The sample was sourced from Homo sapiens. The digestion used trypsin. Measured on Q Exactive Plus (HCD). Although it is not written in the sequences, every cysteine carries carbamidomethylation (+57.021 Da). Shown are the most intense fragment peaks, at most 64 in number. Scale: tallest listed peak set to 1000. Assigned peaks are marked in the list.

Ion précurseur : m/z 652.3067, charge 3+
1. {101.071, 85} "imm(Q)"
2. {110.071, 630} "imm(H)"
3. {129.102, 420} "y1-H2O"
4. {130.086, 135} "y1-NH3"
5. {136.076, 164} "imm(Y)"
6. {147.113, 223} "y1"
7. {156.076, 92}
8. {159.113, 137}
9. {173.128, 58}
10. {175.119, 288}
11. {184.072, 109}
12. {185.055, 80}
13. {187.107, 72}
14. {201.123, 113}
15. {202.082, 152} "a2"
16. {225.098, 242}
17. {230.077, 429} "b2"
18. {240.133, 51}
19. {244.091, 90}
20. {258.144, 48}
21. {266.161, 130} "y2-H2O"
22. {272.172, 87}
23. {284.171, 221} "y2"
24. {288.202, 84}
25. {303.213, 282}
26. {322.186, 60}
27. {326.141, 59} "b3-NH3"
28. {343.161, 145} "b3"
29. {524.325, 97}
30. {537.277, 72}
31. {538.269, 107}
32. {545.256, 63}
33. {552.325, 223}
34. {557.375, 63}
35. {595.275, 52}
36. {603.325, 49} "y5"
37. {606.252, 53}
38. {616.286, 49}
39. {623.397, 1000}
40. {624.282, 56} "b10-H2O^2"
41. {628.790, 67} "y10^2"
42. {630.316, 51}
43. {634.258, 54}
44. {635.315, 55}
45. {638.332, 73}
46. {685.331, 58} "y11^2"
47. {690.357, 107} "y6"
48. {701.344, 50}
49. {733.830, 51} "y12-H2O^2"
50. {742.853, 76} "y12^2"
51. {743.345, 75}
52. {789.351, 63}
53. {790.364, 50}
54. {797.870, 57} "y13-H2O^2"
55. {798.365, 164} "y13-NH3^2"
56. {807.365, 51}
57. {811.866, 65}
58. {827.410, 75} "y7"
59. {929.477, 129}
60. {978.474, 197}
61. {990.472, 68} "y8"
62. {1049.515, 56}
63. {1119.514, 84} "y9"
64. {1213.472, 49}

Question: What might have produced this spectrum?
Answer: NDIQDLHEYHSGYVHK (firm)